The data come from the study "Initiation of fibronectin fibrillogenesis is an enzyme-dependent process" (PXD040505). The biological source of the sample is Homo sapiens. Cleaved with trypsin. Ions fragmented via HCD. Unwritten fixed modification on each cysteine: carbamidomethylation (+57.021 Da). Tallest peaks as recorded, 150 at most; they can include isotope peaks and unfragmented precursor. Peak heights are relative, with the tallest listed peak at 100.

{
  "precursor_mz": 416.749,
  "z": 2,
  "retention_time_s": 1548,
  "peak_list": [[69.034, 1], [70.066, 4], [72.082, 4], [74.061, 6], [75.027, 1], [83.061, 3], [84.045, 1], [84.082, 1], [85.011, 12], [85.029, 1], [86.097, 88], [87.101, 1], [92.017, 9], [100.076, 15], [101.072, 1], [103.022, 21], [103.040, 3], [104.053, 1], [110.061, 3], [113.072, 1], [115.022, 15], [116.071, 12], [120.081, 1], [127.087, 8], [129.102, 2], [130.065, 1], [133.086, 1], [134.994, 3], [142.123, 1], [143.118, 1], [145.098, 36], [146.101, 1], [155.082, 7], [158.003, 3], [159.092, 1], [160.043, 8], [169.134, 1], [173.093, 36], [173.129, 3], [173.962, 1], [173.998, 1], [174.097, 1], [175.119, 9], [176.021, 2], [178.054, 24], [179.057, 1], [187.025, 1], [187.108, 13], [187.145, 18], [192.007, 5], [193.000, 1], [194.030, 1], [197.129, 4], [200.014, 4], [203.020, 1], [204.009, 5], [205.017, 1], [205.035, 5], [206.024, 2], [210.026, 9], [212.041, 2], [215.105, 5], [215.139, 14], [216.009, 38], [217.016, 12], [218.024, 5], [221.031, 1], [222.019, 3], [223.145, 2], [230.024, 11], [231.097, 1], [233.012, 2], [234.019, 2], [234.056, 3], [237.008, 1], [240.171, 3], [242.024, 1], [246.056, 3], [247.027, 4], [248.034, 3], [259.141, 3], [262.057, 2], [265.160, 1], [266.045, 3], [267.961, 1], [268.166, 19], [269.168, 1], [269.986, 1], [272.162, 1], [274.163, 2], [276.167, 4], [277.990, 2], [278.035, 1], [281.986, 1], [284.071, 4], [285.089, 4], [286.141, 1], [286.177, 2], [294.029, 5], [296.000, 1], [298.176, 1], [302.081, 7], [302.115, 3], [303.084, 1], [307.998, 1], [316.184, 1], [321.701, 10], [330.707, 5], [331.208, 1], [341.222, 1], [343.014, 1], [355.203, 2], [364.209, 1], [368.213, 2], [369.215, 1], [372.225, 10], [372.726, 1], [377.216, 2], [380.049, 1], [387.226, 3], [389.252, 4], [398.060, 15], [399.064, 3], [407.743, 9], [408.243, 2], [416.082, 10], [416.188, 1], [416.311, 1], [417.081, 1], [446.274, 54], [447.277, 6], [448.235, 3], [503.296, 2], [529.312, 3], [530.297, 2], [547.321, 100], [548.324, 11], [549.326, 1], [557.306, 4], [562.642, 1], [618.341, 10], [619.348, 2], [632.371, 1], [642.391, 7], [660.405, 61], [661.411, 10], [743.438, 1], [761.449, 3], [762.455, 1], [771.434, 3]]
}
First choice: ATLTGLTR
Confidence in the match: 99%
Modified residues: none
Molecular formula: C35H65N11O12
Monoisotopic mass: 831.4814 Da
Intensity explained: 56%
Bond coverage: 7 of 7
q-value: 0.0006
Organism: Homo sapiens
Measured neutral mass: 831.483 Da
Termini: one end was not made by the enzyme
Residues the ladder does not order: none
Marked peaks: 74.061 T immonium | 86.097 L/I immonium | 87.101 L/I immonium isotope | 145.098 a2 | 146.101 a2 isotope | 155.082 b2-H2O | 173.093 b2 | 175.119 y1 | 187.145 TL-CO internal | 197.129 TL-H2O internal | 215.139 TL internal | 259.141 y2-NH3 | 265.160 y5-H2O 2+ | 268.166 b3-H2O | 269.168 b3-H2O isotope | 272.162 LTG internal | 274.163 y5 2+ | 276.167 y2 | 286.177 b3 | 321.701 y6-H2O 2+ | 330.707 y6 2+ | 331.208 y6 2+ isotope | 372.225 y3-NH3 | 387.226 b4 | 389.252 y3 | 407.743 precursor-H2O 2+ | 408.243 precursor-H2O 2+ isotope | 446.274 y4 | 447.277 y4 isotope | 529.312 y5-H2O | 530.297 y5-NH3 | 547.321 y5 | 548.324 y5 isotope | 549.326 y5 2nd isotope | 642.391 y6-H2O | 660.405 y6 | 661.411 y6 isotope | 743.438 y7-H2O | 761.449 y7 | 762.455 y7 isotope